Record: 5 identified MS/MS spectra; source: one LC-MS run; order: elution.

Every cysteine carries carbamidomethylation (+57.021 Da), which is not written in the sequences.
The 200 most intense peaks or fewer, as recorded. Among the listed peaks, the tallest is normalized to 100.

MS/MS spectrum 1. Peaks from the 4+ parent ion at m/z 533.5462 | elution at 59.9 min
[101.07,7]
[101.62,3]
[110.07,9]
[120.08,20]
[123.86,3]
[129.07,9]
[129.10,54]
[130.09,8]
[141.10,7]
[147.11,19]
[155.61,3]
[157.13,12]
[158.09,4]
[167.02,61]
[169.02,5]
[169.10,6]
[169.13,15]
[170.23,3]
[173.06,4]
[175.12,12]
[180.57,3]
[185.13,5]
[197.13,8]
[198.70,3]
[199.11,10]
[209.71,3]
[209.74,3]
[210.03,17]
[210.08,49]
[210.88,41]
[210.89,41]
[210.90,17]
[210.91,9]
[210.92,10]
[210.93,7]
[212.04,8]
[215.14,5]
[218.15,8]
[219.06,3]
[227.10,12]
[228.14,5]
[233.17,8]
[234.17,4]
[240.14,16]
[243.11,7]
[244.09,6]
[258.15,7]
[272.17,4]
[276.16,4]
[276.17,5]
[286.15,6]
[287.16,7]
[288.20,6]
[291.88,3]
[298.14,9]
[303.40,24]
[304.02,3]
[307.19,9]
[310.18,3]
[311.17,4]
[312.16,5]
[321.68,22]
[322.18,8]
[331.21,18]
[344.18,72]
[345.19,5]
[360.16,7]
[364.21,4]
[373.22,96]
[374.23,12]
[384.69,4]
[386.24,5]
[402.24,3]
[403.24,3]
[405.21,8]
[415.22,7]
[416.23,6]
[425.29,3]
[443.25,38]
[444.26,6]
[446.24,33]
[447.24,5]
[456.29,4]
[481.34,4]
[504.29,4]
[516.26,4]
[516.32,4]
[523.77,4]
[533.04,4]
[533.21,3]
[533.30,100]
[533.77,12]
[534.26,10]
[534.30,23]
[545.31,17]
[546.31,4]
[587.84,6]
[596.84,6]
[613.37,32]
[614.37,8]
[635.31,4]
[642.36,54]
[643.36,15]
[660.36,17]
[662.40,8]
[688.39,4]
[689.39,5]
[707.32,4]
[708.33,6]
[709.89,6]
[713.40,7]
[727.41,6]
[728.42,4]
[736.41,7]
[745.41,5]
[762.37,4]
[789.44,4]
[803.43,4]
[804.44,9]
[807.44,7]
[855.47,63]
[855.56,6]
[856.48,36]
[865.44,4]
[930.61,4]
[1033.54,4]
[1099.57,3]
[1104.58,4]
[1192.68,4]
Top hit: EKKPAAEKPAAAPEAPVDVGR 90%
Precursor mass error: +5.8 ppm | Residues the ladder does not order: E1-K2, P4-A12, P13-E14, V19-G20
Fragment annotation: 175.12 is y1 +R | 331.21 is y3 +VG | 446.24 is y4 +D | 545.31 is y5 +V | 642.36 is y6 +P | 321.68 is y6(2+) | 713.40 is y7 +A | 258.15 is b2 +EK | 386.24 is b3 +K | 1192.68 is b12 | 596.84 is b12(2+) | 709.89 is b14(2+) +PE | 745.41 is b15(2+) +A | 158.09 is y1-17 | 240.14 is b2-18 | 736.41 is b7-18 | 587.84 is b12-18(2+) | 322.18 is y6(2+) iso1 | 447.24 is y4 iso1 | 546.31 is y5 iso1 | 643.36 is y6 iso1

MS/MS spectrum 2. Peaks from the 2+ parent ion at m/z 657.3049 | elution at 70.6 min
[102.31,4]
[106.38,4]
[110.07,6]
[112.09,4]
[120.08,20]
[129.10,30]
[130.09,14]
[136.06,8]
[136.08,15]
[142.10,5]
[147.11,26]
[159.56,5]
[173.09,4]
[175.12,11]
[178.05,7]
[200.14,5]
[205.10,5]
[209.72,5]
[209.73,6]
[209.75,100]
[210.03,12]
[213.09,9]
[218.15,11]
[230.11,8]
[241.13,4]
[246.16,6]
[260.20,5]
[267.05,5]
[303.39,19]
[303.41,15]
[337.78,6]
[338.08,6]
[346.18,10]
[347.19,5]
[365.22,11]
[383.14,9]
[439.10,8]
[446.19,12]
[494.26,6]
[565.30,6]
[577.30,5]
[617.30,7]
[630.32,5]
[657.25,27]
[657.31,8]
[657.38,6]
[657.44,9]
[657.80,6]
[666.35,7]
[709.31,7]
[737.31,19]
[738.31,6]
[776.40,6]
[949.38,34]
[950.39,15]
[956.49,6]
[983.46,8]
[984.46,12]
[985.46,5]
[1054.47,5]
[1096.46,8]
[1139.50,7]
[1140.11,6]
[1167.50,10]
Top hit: RADACYPDFAK 90%
Precursor mass error: +6.3 ppm | Residues the ladder does not order: R1-Y6, P7-D8
Fragment annotation: 147.11 is y1 +K | 218.15 is y2 +A | 365.22 is y3 +F | 577.30 is y5 +PD | 737.31 is b6 | 949.38 is b8 +PD | 1096.46 is b9 +F | 1167.50 is b10 +A | 129.10 is y1-18 | 130.09 is y1-17 | 200.14 is y2-18 | 1139.50 is y10-18 | 709.31 is a6 | 657.31 is precursor(2+) | 112.09 is imm(R-17) | 120.08 is imm(F) | 136.08 is imm(Y) | 657.80 is precursor(2+) iso1 | 950.39 is b8 iso1

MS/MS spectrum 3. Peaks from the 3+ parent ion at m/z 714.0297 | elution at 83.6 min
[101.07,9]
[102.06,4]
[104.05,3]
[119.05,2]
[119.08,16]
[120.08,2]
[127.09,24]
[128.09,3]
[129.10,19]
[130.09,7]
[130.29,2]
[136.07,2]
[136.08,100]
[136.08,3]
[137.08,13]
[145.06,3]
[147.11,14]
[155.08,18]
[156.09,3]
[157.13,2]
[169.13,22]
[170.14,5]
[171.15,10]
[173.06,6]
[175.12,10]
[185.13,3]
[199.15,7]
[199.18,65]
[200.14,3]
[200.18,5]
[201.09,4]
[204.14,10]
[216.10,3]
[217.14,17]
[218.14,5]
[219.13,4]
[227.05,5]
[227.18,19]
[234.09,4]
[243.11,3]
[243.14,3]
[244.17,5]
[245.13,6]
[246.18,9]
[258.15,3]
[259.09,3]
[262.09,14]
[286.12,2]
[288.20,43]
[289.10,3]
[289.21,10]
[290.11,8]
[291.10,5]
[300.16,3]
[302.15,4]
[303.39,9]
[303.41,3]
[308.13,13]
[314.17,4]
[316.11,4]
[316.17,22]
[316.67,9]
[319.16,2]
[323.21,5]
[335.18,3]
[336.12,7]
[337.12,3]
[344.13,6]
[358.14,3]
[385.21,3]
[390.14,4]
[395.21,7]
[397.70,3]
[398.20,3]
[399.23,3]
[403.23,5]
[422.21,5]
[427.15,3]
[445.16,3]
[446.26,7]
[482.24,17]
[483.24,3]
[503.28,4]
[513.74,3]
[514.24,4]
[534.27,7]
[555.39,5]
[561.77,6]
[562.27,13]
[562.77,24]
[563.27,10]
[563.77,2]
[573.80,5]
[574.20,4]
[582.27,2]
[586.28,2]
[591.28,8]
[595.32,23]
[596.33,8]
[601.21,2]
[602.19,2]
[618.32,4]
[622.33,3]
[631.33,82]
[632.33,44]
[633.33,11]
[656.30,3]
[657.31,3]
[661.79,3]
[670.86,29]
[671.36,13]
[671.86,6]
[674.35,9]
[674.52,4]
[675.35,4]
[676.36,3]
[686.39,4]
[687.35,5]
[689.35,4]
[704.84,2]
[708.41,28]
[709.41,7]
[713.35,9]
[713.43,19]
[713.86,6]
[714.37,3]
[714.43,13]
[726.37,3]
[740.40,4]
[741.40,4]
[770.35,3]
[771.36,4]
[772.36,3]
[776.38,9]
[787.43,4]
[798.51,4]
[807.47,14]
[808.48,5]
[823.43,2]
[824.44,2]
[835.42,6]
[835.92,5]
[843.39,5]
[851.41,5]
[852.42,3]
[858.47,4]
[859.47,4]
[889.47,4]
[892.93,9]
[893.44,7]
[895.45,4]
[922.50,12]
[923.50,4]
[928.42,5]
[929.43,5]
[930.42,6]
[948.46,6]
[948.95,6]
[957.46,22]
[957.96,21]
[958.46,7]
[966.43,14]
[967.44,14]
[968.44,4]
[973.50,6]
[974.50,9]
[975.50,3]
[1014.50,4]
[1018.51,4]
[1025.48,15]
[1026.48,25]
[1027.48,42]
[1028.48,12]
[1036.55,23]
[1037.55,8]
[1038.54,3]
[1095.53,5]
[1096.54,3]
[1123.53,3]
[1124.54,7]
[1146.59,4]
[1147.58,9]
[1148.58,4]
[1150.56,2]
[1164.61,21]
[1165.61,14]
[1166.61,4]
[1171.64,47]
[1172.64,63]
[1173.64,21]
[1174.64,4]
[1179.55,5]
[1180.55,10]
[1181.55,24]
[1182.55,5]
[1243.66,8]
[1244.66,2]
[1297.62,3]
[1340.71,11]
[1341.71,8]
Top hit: LIEDAEEPPKELSAGDAEVK 99%
Precursor mass error: +4.2 ppm | Residues the ladder does not order: A5-E7, G15-D16, A17-E18
Fragment annotation: 147.11 is y1 +K | 246.18 is y2 +V | 446.26 is y4 +AE | 618.32 is y6 +GD | 689.35 is y7 +A | 776.38 is y8 +S | 889.47 is y9 +L | 1018.51 is y10 +E | 1146.59 is y11 +K | 573.80 is y11(2+) | 1243.66 is y12 +P | 622.33 is y12(2+) | 1340.71 is y13 +P | 670.86 is y13(2+) | 835.42 is y16(2+) +AEE | 892.93 is y17(2+) +D | 957.46 is y18(2+) +E | 227.18 is b2 +LI | 726.37 is b13(2+) | 129.10 is y1-18 | 130.09 is y1-17 | 948.46 is y18-18(2+) | 199.18 is a2 | 102.06 is imm(E) | 200.18 is a2 iso1 | 671.36 is y13(2+) iso1 | 671.86 is y13(2+) iso2 | 835.92 is y16(2+) iso1 | 893.44 is y17(2+) iso1 | 957.96 is y18(2+) iso1 | 958.46 is y18(2+) iso2 | 1244.66 is y12 iso1 | 1341.71 is y13 iso1

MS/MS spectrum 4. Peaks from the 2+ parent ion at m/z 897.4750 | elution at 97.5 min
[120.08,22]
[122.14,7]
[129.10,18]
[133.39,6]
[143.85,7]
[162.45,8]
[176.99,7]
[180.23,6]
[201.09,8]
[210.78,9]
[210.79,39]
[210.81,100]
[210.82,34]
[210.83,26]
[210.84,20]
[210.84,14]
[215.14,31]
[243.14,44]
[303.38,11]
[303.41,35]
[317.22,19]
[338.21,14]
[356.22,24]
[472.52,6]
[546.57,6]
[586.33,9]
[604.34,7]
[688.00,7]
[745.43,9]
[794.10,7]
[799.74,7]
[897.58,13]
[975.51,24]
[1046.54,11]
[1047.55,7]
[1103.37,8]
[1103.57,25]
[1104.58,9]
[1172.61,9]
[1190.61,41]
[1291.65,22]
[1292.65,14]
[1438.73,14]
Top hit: EIIFTSGATESNNIAVK 99%
Precursor mass error: +8.2 ppm | Residues the ladder does not order: E1-I2, T9-E10, S11-I14, A15-K17
Fragment annotation: 317.22 is y3 +AVK | 745.43 is y7 | 975.51 is y9 +TE | 1046.54 is y10 +A | 1103.57 is y11 +G | 1190.61 is y12 +S | 1291.65 is y13 +T | 1438.73 is y14 +F | 243.14 is b2 +EI | 356.22 is b3 +I | 604.34 is b5 +FT | 129.10 is y1-18 | 1172.61 is y12-18 | 338.21 is b3-18 | 586.33 is b5-18 | 215.14 is a2 | 120.08 is imm(F) | 1047.55 is y10 iso1 | 1104.58 is y11 iso1 | 1292.65 is y13 iso1

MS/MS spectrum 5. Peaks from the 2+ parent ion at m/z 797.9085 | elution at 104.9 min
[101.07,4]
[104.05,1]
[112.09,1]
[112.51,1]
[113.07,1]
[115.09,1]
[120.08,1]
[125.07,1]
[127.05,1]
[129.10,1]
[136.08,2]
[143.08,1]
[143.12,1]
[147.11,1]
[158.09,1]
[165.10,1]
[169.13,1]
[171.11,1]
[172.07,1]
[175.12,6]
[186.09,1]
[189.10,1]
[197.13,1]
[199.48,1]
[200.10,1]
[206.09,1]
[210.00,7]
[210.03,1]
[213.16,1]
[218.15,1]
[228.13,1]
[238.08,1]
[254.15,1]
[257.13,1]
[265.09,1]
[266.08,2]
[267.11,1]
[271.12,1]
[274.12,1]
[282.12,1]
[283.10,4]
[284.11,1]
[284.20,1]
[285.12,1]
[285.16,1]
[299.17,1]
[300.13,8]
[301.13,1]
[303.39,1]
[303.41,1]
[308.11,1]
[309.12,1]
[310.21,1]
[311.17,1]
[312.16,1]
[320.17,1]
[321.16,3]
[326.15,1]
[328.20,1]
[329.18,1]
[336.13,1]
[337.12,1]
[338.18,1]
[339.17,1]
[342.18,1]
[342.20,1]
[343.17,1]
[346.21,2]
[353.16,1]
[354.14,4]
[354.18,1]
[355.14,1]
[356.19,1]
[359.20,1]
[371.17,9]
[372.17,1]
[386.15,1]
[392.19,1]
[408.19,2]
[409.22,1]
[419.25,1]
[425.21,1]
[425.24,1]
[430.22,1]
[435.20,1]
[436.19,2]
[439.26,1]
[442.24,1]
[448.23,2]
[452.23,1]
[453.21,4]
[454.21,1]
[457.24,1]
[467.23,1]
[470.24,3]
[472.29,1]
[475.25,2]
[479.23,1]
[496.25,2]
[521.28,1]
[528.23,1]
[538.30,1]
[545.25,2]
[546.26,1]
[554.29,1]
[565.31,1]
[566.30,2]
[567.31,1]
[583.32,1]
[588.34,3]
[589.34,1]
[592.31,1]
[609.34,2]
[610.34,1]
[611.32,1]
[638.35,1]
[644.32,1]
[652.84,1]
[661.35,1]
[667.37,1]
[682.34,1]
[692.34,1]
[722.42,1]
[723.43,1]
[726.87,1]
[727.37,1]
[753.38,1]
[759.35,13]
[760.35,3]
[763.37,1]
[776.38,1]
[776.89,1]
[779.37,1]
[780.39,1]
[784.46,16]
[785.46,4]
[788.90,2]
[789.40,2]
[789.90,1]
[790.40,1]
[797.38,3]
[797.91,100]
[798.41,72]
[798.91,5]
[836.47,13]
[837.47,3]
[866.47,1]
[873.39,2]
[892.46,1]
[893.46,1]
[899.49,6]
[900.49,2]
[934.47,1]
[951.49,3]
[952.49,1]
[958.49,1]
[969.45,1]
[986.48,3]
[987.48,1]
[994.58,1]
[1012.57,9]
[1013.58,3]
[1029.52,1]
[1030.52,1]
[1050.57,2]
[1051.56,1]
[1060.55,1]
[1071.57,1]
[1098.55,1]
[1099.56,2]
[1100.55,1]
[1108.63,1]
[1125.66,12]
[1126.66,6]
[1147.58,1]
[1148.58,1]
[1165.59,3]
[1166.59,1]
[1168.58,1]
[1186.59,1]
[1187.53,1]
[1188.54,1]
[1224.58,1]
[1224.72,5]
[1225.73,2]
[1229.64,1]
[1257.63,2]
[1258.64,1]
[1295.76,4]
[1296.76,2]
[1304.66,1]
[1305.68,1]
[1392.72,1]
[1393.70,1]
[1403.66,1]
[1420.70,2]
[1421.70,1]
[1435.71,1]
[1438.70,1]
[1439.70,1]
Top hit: AAMRDVDNIISAYR 99%
Precursor mass error: +5.7 ppm | Residues the ladder does not order: none
Fragment annotation: 175.12 is y1 +R | 338.18 is y2 +Y | 409.22 is y3 +A | 496.25 is y4 +S | 609.34 is y5 +I | 722.42 is y6 +I | 836.47 is y7 +N | 951.49 is y8 +D | 1050.57 is y9 +V | 1165.59 is y10 +D | 661.35 is y11(2+) +R | 726.87 is y12(2+) +M | 143.08 is b2 +AA | 274.12 is b3 +M | 430.22 is b4 +R | 545.25 is b5 +D | 644.32 is b6 +V | 759.35 is b7 +D | 873.39 is b8 +N | 986.48 is b9 +I | 1099.56 is b10 +I | 1186.59 is b11 +S | 1257.63 is b12 +A | 1420.70 is b13 +Y | 158.09 is y1-17 | 320.17 is y2-18 | 321.16 is y2-17 | 392.19 is y3-17 | 479.23 is y4-17 | 592.31 is y5-17 | 934.47 is y8-17 | 1147.58 is y10-18 | 1304.66 is y11-17 | 652.84 is y11-17(2+) | 1435.71 is y12-17 | 753.38 is y13-18(2+) | 125.07 is b2-18 | 528.23 is b5-17 | 371.17 is b7-18(2+) | 969.45 is b9-17 | 1168.58 is b11-18 | 1403.66 is b13-17 | 115.09 is a2 | 958.49 is a9 | 1071.57 is a10 | 1229.64 is a12 | 788.90 is precursor-18(2+) | 797.91 is precursor(2+) | 104.05 is imm(M) | 112.09 is imm(R-17) | 136.08 is imm(Y) | 546.26 is b5 iso1 | 610.34 is y5 iso1 | 723.43 is y6 iso1 | 727.37 is y12(2+) iso1 | 760.35 is b7 iso1 | 789.40 is precursor-18(2+) iso1 | 789.90 is precursor-18(2+) iso2 | 790.40 is precursor-18(2+) iso3 | 798.41 is precursor(2+) iso1 | 798.91 is precursor(2+) iso2 | 837.47 is y7 iso1 | 952.49 is y8 iso1 | 987.48 is b9 iso1 | 1051.56 is y9 iso1 | 1148.58 is y10-18 iso1 | 1166.59 is y10 iso1 | 1258.64 is b12 iso1 | 1305.68 is y11-17 iso1 | 1421.70 is b13 iso1

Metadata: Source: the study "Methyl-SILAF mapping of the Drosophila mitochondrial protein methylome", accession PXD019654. This one is from Drosophila melanogaster. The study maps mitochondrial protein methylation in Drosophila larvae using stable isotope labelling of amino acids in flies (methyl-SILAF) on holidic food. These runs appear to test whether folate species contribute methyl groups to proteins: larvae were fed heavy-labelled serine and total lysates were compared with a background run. Cleavage enzyme: trypsin. The method of fragmentation was HCD.